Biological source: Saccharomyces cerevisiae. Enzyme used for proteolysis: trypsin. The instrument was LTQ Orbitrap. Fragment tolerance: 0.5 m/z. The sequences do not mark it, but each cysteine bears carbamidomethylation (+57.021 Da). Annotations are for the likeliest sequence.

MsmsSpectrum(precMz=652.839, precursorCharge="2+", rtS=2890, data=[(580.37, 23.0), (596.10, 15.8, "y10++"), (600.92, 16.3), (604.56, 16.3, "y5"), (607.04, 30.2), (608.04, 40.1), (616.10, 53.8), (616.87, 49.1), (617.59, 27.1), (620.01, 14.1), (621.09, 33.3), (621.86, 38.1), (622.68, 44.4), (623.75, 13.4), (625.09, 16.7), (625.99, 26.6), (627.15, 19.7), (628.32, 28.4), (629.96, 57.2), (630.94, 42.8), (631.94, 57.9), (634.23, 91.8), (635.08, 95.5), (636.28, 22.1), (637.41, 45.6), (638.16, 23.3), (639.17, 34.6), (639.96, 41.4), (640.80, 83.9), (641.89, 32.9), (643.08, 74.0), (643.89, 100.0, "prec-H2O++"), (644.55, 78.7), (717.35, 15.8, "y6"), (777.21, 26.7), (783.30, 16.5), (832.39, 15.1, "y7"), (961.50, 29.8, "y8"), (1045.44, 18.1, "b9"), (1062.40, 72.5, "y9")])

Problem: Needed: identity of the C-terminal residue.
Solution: Residue: lysine (K).

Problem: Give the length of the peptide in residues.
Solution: A total of 11 residues.

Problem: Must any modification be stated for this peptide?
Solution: None.

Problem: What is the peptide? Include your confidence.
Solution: NKTEDLTNELK, very high

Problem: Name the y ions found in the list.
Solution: y5, y6, y7, y8, y9 and y10.

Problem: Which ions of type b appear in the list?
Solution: b9.

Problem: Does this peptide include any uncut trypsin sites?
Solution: Uncut after K2; total 1.